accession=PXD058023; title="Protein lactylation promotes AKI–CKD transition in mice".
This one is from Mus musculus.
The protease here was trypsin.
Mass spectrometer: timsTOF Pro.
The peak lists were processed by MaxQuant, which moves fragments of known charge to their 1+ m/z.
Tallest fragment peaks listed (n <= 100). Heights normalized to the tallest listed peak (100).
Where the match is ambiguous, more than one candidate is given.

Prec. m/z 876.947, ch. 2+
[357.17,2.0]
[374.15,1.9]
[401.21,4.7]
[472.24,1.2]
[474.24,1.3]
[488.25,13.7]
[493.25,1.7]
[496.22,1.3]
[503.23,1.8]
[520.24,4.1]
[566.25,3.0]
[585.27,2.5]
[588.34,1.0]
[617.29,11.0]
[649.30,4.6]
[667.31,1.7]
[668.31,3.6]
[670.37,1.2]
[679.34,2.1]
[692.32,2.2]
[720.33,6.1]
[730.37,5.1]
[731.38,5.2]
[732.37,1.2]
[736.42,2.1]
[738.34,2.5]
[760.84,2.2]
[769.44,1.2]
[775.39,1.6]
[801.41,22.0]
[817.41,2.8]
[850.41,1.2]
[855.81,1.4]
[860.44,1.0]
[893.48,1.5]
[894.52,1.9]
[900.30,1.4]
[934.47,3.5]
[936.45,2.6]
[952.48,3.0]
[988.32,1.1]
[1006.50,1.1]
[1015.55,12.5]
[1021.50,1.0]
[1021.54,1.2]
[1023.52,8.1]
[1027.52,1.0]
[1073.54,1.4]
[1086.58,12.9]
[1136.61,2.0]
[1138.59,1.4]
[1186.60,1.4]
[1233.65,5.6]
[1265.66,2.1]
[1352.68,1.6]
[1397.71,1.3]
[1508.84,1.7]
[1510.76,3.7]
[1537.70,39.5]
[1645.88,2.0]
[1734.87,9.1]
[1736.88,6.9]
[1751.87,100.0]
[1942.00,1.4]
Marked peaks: b3 (357.17), y3 (401.21), y4 (488.25), internal-NYFA (496.22), b4 (520.24), y5 (617.29), b5-H2O (649.30), b5 (667.31), b6-H2O (720.33), y6 (730.37), b6 (738.34), y7 (801.41), b7-H2O (934.47), b7 (952.48), b8-NH3 (1006.50), y8 (1015.55), b8 (1023.52), y9 (1086.58), b9 (1136.61), y10 (1233.65), b10 (1265.66), b11 (1352.68), y12 (1510.76)
Peptide: ELNYFAK(+86.04)ALESPER
Confidence in the match: probable, 90%
Modified residues: hydroxyisobutyrylation on K7
Elemental formula: C79H121N19O26
Monoisotopic mass: 1751.8730 Da
Bond coverage: 10 of 13
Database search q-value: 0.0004
From protein: Phosphoglycerate kinase 1 (Pgk1, P09411)
Residues: 193-206
Taxon: Mus musculus
Measured neutral mass: 1751.879 Da
Order not fixed by the main ion series: E1-L2, P12-R14